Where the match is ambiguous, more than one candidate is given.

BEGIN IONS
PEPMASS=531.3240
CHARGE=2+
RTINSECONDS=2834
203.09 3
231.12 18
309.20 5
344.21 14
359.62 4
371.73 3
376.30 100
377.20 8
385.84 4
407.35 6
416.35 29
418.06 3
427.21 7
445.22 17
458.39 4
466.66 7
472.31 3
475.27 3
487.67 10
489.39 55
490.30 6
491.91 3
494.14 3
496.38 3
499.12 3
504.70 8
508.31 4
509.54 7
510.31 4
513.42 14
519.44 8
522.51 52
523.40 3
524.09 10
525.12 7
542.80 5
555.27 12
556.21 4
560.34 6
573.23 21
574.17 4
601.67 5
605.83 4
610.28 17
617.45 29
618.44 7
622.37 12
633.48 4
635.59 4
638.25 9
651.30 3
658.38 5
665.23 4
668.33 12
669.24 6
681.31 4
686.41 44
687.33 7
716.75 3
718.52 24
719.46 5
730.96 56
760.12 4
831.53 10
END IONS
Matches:
- TELTQIK[+229.1629], 98%
Formula: C44[13C]4H85N10[15N]O15
Calculated monoisotopic mass: 1060.6331 Da
Intensity explained: 64%
Backbone bonds with an ion: 5 of 6
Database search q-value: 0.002
Species: Homo sapiens
Fragment annotation:
376.30	y1 +K[+229.1629]
489.39	y2 +I
617.45	y3 +Q
718.52	y4 +T
831.53	y5 +L
416.35	y5^2+
231.12	b2 +TE
344.21	b3 +L
445.22	b4 +T
573.23	b5 +Q
686.41	b6 +I
427.21	b4-H2O
555.27	b5-H2O
668.33	b6-H2O
203.09	a2
658.38	a6
522.51	prec-H2O^2+
377.20	y1 M+1
490.30	y2 M+1
574.17	b5 M+1
618.44	y3 M+1
669.24	b6-H2O M+1
687.33	b6 M+1
719.46	y4 M+1

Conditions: Organism: Homo sapiens. Experimental condition: strain: SH-SY5Y; material: cell lysate; extract: streptavidin enrichment of probe-labelled proteins. The peptides come from proteins digested with trypsin. Fragment spectra were generated by CID and measured on Orbitrap Fusion Lumos. Fragment masses are of low resolution, good to about 0.5 m/z.